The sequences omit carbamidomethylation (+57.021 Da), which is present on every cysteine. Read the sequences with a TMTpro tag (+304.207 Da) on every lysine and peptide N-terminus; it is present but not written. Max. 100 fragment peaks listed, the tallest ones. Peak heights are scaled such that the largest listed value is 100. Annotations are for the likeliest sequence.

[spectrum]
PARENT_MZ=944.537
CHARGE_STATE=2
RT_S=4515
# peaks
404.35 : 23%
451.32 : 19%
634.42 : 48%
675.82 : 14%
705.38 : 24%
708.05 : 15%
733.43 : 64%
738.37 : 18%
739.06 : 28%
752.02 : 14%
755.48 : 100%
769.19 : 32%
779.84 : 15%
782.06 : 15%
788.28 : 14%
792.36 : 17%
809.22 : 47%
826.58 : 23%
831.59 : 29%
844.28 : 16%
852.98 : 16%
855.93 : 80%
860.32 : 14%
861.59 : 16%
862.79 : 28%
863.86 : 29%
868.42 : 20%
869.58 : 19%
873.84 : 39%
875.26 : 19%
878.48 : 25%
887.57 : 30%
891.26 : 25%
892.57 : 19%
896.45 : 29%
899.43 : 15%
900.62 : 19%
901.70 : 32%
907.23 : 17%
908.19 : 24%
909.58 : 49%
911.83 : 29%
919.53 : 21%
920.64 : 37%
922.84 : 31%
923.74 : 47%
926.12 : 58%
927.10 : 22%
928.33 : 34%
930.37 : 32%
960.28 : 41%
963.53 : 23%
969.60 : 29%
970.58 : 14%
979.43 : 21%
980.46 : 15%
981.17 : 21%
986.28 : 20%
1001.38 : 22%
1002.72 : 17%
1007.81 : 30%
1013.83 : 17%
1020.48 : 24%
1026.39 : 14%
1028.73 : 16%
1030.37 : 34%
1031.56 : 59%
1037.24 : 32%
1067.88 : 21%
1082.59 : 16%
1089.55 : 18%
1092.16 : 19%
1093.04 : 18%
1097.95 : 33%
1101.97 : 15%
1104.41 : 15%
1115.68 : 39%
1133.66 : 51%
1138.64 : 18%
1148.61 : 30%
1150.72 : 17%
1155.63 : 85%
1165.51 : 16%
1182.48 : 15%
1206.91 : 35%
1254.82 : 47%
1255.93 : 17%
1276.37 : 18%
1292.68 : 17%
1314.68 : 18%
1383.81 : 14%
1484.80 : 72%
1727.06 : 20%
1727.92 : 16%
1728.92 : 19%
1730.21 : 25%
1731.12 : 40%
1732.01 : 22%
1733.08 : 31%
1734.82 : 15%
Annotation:
b1	404.35
b3	634.42
a4	705.38
b4	733.43
y7-NH3	738.37
y7	755.48
y8	868.42
b5	919.53
y9	969.60
y9+i	970.58
b6	1020.48
b7-H2O	1115.68
b7	1133.66
y10-NH3	1138.64
y10	1155.63
y11	1254.82
y11+i	1255.93
y12	1383.81
y13	1484.80
Likeliest peptide: VTEVWTLPQVAGQR
Match probability: 99%
Mods: only the fixed ones | Molecular formula: C79[13C]7H139N21[15N]2O24 | Theoretical neutral mass: 1887.0539 Da | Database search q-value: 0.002 | Protein match: Retinol-binding protein 3 (RBP3, P10745) | Neutral mass: 1887.059 Da

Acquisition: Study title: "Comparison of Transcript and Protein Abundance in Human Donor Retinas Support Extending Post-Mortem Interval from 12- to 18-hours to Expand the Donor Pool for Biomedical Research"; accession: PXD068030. The specimen is from Homo sapiens. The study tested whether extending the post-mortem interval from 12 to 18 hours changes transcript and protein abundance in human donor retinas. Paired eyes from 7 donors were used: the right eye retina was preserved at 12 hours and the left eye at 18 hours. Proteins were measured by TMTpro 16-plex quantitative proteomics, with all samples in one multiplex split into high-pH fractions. Conditions of this sample: material: retina (macular punch inferior to fovea); mixed in multiplex: post-mortem interval 12 h and 18 h, 7 donors; fraction: high pH fraction 50% acetonitrile. The enzyme used for digestion was trypsin. Mass spectrometer: Orbitrap Eclipse. Fragmentation method: CID. Expect fragment mass errors of up to 0.5 m/z.